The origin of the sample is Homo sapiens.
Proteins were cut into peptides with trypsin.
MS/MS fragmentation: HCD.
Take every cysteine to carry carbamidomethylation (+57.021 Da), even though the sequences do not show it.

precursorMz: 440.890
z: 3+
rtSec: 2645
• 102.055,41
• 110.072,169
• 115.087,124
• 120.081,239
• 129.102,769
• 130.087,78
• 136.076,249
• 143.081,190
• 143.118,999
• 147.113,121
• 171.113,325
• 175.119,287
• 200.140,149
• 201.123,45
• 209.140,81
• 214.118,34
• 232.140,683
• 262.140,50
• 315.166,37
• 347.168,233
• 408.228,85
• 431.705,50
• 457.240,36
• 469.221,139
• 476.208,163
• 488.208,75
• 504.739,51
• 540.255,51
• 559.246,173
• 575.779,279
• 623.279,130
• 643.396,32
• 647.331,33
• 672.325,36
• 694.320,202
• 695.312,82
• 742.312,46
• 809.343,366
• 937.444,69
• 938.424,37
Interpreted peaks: {"y1": 175.119, "y2": 232.140, "y3": 347.168, "y4": 476.208, "y5": 623.279, "y6": 694.320, "y7": 809.343, "y8": 937.444, "y8^2": 469.221, "y9^2": 504.739, "y10^2": 540.255, "y11^2": 575.779, "b2": 171.113, "a2": 143.118, "int(AA-CO)": 115.087, "int(AA)": 143.081, "int(AK)": 200.140, "int(AAA)": 214.118, "int(AKD)": 315.166, "immonium E": 102.055, "immonium F": 120.081}
ID: AVAAAKDAFEN[Deamidated]GR
Match confidence: very high
Modifications: deamidation on N11 | Monoisotopic mass: 1319.6470 Da | Cleavages seen: 11 of 12 | From protein: Cytosolic 10-formyltetrahydrofolate dehydrogenase (ALDH1L1, O75891) | Species: Homo sapiens | Residues whose order the peaks leave open: A1-V2